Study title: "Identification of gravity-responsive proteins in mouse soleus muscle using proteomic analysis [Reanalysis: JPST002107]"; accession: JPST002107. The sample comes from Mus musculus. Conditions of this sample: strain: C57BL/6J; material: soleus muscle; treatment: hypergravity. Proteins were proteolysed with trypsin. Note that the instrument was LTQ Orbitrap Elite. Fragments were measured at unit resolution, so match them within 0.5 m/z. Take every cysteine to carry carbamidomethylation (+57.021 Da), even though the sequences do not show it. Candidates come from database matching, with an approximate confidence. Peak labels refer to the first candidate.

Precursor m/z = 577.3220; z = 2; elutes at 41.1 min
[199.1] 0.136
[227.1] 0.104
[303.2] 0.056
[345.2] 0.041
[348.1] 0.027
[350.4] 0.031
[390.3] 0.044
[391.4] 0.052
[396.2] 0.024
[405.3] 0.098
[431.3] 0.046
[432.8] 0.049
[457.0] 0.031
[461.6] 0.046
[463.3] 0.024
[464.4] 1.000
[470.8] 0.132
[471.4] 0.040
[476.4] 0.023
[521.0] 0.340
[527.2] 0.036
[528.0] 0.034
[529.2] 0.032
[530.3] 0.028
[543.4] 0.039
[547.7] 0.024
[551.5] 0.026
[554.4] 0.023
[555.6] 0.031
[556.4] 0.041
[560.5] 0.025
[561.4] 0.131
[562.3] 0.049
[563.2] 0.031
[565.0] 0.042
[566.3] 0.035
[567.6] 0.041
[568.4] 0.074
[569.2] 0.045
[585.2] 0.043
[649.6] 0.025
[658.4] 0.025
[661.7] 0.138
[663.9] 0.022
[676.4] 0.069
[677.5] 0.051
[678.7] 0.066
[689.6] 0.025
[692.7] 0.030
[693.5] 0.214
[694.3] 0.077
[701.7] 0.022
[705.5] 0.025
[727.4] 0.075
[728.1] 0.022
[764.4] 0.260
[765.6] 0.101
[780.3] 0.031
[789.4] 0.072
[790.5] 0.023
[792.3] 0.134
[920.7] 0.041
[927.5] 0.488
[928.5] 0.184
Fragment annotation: y2 +QR 303.2; y3 +K 431.3; y5 +DF 693.5; y6 +A 764.4; y7 +Y 927.5; y7++ 464.4; y8++ +L 521.0; b2 +IL 227.1; b3 +Y 390.3; y4-NH3 561.4; y5-NH3 676.4; b6-H2O 705.5; a2 199.1; y4-NH3 isotope 562.3; y5 isotope 694.3; y6 isotope 765.6; y7 isotope 928.5
Possible peptides:
#1 ILYADFKQR, 99%
Mods: none; Formula: C54H84N14O14; Mass error: +0.3 ppm; Explained intensity: 62%; Cleavages seen: 6 of 8; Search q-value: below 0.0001; Observed mass: 1152.629 Da